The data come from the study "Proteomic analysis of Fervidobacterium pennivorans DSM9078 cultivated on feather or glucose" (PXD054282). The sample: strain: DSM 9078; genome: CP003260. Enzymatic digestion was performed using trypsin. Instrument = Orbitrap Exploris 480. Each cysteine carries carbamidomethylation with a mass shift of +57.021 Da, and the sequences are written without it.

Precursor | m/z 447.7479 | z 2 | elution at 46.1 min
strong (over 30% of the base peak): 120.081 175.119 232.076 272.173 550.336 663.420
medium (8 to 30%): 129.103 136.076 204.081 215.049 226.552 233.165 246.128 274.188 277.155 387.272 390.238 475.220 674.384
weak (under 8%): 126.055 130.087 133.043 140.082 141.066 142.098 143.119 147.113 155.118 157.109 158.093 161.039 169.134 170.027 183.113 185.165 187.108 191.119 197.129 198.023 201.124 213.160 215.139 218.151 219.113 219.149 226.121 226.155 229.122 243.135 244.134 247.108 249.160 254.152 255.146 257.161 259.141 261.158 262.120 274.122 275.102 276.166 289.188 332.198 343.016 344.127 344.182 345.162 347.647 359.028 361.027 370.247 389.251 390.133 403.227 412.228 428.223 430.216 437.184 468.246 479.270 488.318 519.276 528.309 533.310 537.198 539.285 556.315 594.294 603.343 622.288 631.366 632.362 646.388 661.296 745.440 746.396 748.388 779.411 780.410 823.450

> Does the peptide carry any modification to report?
None to report.

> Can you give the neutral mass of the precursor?
893.481 Da, found by subtracting 1.00728 from the m/z and multiplying the difference by 2.

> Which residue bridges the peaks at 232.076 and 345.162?
Observed 113.086, residue mass 113.084, matched to leucine or isoleucine (L/I).

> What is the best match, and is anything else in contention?
ACIYLVR (prob. 99%)

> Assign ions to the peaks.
[(175.119, "y1"), (274.188, "y2"), (387.272, "y3"), (550.336, "y4"), (663.420, "y5"), (823.450, "y6"), (412.228, "y6++"), (232.076, "b2"), (345.162, "b3"), (157.109, "y1-H2O"), (158.093, "y1-NH3"), (257.161, "y2-NH3"), (370.247, "y3-NH3"), (533.310, "y4-NH3"), (646.388, "y5-NH3"), (204.081, "a2"), (390.238, "internal IYL"), (437.184, "internal CIY"), (133.043, "imm(C(cam))"), (136.076, "imm(Y)")]

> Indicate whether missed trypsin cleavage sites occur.
No.

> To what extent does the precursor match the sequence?
With a calculated m/z of 447.7469, the error comes to +2.2 ppm.

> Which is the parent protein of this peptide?
Fructose-2,6-bisphosphatase (Ferpe_0167, H9U9X5), residues 2 to 8.